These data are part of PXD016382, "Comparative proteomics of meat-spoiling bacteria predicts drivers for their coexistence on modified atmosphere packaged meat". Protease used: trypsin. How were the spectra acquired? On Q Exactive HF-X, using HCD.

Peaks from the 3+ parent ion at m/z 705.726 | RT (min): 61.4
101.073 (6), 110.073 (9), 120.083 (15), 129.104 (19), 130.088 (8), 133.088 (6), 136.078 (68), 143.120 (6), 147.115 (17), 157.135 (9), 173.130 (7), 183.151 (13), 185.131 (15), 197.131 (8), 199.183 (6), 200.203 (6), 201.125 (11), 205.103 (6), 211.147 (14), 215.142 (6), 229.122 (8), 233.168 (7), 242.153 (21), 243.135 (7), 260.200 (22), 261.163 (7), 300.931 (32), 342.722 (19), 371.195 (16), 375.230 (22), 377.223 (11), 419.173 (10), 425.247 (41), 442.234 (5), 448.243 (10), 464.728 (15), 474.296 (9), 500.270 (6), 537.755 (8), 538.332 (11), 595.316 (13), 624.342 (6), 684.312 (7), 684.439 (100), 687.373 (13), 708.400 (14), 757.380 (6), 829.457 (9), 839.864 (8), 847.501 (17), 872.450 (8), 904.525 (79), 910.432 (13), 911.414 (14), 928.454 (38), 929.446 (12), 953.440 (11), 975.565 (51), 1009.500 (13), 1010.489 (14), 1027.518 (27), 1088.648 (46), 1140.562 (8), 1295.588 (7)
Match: AGLEASLDNGVLAGYPLVDIK, 99%
PTMs: none
Formula: C95H155N23O31
Calculated monoisotopic mass: 2114.1259 Da
Bond coverage: 14 of 20
From protein: Elongation factor G (fusA, A0AAW9K0S9)
Protein positions: 543-563
Taxon: Carnobacterium maltaromaticum
Measured neutral mass: 2114.156 Da
Order not shown by the fragments: A1-L3, S6-D8, N9-G10, P16-L17
Explained peaks: y(1)+ 147.12, y(2)+ 260.20, y(3)+ 375.23, y(4)+ 474.30, y(6)+ 684.44, y(6)++ 342.72, y(7)+ 847.50, y(8)+ 904.53, y(9)+ 975.57, y(10)+ 1088.65, b(3)+ 242.15, b(4)+ 371.20, b(5)+ 442.23, b(8)+ 757.38, b(10)+ 928.45, b(11)+ 1027.52, y(1)-H2O+ 129.10, y(1)-NH3+ 130.09, b(7)-H2O+ 624.34, b(10)-H2O+ 910.43, b(10)-NH3+ 911.41, b(11)-H2O+ 1009.50, b(11)-NH3+ 1010.49, a(2)+ 101.07, internal LA-CO 157.14, internal SL-CO 173.13, internal PL-CO 183.15, internal LA 185.13, internal SL 201.13, internal PL 211.15, internal LE-CO 215.14, internal LD 229.12, internal LE 243.14, internal PLVD 425.25, internal PLVDI 538.33, Y immonium 136.08